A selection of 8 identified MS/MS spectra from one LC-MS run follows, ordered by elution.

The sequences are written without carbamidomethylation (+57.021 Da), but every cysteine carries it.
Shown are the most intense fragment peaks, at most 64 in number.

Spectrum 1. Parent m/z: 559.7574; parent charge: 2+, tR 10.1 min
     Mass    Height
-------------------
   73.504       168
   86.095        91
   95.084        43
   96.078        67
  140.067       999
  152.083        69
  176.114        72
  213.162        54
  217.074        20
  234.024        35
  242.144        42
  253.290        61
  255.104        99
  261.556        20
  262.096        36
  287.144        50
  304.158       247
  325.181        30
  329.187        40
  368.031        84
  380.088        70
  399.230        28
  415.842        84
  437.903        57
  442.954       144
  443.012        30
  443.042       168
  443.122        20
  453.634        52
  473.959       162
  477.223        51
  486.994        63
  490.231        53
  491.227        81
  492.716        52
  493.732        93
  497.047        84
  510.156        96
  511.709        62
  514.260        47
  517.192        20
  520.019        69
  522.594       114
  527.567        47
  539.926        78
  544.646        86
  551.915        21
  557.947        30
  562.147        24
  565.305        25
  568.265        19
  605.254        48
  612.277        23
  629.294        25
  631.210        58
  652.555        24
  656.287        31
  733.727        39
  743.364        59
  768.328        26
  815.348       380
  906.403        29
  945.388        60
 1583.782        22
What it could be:
#1 DRLEDADER (confidence 90%)
Backbone bonds with an ion: 3 of 8; Stretches of unproven order: D1-E4, A6-D7, E8-R9
Fragment ions:
immonium L/I: 86.095
y2: 304.158
y4: 490.231
y8-NH3^2: 493.732
b4: 514.260
y5: 605.254
b5: 629.294
b7: 815.348

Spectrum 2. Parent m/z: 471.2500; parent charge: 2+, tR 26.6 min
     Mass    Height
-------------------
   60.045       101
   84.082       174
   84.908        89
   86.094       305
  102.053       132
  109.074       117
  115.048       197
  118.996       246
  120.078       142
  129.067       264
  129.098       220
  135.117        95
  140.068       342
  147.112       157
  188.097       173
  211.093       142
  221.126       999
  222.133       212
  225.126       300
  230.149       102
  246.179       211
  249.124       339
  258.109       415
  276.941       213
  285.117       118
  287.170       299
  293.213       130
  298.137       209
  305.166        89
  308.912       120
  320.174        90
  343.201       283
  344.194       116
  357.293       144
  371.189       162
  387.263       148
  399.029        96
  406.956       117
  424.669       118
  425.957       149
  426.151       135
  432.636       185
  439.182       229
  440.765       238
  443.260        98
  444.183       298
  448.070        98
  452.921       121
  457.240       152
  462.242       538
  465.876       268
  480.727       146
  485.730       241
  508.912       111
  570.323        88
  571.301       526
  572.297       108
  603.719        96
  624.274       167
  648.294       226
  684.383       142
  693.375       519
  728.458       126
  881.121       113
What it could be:
#1 GAEIPEPTK (confidence 95%)
Backbone bonds with an ion: 4 of 8; Stretches of unproven order: G1-A2, P5-T8
Fragment ions:
immonium L/I: 86.094
immonium E: 102.053
b2: 129.067
y1: 147.112
y2-H2O: 230.149
b3: 258.109
b4: 371.189
parent-H2O^2: 462.242
y5: 571.301
y6: 684.383

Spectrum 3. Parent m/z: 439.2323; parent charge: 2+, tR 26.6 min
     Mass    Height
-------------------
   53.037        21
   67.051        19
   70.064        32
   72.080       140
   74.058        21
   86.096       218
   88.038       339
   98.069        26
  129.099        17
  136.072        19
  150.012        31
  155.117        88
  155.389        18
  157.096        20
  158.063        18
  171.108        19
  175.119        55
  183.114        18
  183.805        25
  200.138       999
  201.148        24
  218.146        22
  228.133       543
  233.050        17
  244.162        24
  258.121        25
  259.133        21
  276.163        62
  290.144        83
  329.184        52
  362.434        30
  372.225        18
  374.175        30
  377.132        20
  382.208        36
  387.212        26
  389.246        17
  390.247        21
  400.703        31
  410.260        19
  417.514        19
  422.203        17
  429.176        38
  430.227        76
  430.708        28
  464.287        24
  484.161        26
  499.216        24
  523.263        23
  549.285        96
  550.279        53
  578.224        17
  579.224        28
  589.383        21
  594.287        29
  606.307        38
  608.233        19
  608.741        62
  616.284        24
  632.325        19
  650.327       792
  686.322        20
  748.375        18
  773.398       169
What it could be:
#1 NITCLTR (confidence 99%)
Backbone bonds with an ion: 6 of 6; Stretches of unproven order: none
Fragment ions:
immonium L/I: 86.096
y1: 175.119
a2: 200.138
b2: 228.133
y2: 276.163
b3: 329.184
y3-NH3: 372.225
y6^2: 382.208
y3: 389.246
parent-H2O^2: 430.227
y4: 549.285
y5-H2O: 632.325
y5: 650.327
b6-NH3: 686.322

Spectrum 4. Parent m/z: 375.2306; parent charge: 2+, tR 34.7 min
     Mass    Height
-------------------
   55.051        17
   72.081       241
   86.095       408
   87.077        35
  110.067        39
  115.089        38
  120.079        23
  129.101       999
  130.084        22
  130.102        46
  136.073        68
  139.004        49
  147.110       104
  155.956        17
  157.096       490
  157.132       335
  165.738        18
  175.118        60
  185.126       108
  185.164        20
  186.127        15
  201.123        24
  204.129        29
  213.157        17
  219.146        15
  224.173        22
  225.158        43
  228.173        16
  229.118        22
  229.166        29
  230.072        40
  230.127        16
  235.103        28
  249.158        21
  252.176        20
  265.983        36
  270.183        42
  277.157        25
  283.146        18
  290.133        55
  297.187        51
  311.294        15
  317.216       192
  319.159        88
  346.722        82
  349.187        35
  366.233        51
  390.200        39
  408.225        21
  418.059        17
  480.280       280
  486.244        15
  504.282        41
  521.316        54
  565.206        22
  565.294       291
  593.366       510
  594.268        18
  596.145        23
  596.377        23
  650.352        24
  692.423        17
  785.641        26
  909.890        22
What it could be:
#1 GVLYAVK (confidence 99%)
Backbone bonds with an ion: 6 of 6; Stretches of unproven order: none
Fragment ions:
immonium V: 72.081
immonium L/I: 86.095
a2: 129.101
immonium Y: 136.073
y1: 147.110
b2: 157.096
b3: 270.183
y5^2: 297.187
y3: 317.216
y6^2: 346.722
parent-H2O^2: 366.233
y4: 480.280
b5: 504.282
y5: 593.366
y6: 692.423

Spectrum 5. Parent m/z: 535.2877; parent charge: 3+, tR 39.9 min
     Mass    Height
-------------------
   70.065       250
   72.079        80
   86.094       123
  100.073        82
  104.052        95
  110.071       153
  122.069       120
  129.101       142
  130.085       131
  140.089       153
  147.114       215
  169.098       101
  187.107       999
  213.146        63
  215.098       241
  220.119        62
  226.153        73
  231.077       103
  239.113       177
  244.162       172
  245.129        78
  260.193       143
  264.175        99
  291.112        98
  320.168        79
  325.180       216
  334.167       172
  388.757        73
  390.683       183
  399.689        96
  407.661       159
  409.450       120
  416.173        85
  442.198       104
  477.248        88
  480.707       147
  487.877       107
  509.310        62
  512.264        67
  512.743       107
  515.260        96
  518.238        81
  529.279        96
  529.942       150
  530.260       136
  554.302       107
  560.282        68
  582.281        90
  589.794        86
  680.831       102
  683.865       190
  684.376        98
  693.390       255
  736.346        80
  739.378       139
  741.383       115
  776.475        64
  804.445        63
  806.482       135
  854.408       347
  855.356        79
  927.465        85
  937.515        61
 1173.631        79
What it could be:
#1 HTPPPHMIPSPPAPK (confidence 99%)
Backbone bonds with an ion: 7 of 14; Stretches of unproven order: H1-T2, P3-H6, P9-S10, P11-A13
Fragment ions:
immonium P: 70.065
immonium L/I: 86.094
immonium M: 104.052
immonium H: 110.071
y1-H2O: 129.101
y1-NH3: 130.085
y1: 147.114
y2-H2O: 226.153
b2: 239.113
y2: 244.162
b6^2: 334.167
b7-H2O^2: 390.683
b7^2: 399.689
y5: 509.310
b5-H2O: 512.264
parent-H2O^3: 529.279
y7: 693.390
y8: 806.482
y9: 937.515

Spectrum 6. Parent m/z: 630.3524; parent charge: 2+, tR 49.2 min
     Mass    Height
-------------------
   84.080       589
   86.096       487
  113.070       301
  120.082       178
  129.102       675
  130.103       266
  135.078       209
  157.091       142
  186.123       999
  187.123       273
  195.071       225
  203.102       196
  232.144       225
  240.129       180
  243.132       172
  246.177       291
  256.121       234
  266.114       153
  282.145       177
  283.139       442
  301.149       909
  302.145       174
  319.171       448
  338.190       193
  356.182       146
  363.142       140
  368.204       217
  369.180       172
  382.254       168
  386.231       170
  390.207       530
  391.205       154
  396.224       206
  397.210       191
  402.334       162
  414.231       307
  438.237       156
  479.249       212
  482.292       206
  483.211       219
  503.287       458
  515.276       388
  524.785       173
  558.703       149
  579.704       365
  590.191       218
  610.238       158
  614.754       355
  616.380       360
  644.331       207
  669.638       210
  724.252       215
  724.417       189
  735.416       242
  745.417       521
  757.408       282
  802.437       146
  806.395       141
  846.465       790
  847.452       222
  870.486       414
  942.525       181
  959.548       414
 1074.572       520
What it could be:
#1 GKDITELIASGR (confidence 99%)
Backbone bonds with an ion: 9 of 11; Stretches of unproven order: G1-K2, G11-R12
Fragment ions:
immonium K-NH3: 84.080
immonium L/I: 86.096
b2: 186.123
y2: 232.144
EL internal: 243.132
b3-H2O: 283.139
b3: 301.149
y3-NH3: 302.145
y3: 319.171
y4: 390.207
b4-H2O: 396.224
b4-NH3: 397.210
b4: 414.231
y5: 503.287
b5: 515.276
y6: 616.380
b6: 644.331
y7: 745.417
b7: 757.408
y8: 846.465
b8: 870.486
y9-NH3: 942.525
y9: 959.548
y10: 1074.572

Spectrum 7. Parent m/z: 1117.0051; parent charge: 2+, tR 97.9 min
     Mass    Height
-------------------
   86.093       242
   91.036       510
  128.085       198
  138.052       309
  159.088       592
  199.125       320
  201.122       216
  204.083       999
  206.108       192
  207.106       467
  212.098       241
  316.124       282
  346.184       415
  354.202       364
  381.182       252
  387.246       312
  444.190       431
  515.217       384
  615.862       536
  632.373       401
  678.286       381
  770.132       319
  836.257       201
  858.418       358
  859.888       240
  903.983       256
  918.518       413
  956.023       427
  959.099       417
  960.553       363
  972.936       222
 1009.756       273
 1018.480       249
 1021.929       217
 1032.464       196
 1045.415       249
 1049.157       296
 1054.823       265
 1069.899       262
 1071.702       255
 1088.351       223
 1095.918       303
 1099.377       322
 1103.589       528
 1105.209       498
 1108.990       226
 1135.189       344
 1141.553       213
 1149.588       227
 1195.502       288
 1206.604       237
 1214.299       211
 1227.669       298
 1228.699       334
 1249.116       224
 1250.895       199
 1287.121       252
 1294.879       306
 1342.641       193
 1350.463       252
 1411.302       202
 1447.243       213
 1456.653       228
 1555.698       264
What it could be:
#1 (ac)-SWQAYVDDHLLCEIDGNR (confidence 90%)
Backbone bonds with an ion: 7 of 17; Stretches of unproven order: S1-W2, D7-D15, N17-R18
Fragment ions:
b2: 316.124
y3: 346.184
b3: 444.190
b4: 515.217
b5: 678.286
y14^2: 859.888
b16^2: 972.936
y12: 1456.653
y13: 1555.698

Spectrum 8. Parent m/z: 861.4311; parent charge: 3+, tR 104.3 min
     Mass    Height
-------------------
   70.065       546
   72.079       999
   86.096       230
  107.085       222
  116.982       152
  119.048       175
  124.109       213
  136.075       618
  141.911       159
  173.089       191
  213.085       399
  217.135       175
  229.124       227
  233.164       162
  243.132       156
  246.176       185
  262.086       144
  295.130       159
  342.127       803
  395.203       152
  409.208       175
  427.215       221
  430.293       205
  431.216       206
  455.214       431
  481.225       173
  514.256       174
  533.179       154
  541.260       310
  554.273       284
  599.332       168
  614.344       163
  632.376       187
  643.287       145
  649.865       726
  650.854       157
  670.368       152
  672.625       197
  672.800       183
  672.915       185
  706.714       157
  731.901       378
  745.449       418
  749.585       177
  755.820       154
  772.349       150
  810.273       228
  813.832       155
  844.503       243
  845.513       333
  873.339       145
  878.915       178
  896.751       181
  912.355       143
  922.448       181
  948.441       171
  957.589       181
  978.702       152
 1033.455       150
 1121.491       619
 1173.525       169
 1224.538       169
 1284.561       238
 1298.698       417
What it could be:
#1 GGPSLEFTCTAYPDEIVIDSLAVK (confidence 90%)
Backbone bonds with an ion: 6 of 23; Stretches of unproven order: G1-E6, F7-A11, P13-E15, I18-K24
Fragment ions:
immonium P: 70.065
immonium V: 72.079
immonium L/I: 86.096
immonium Y: 136.075
PDE internal: 342.127
PSLE internal: 427.215
PDEI internal: 455.214
b6: 541.260
y6-H2O: 614.344
y12^2: 649.865
y7: 745.449
y8: 844.503
y9: 957.589
b11: 1121.491
b12: 1284.561
y12: 1298.698

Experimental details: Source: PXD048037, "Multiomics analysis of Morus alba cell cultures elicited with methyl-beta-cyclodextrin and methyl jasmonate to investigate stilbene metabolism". Taxonomy: Morus alba. Recorded for this sample: material: suspension culture cells; extract: total protein, phenol extraction, tryptic digest. Protease for the digest: trypsin. These are CID spectra acquired on 6550 iFunnel Q-TOF LC/MS.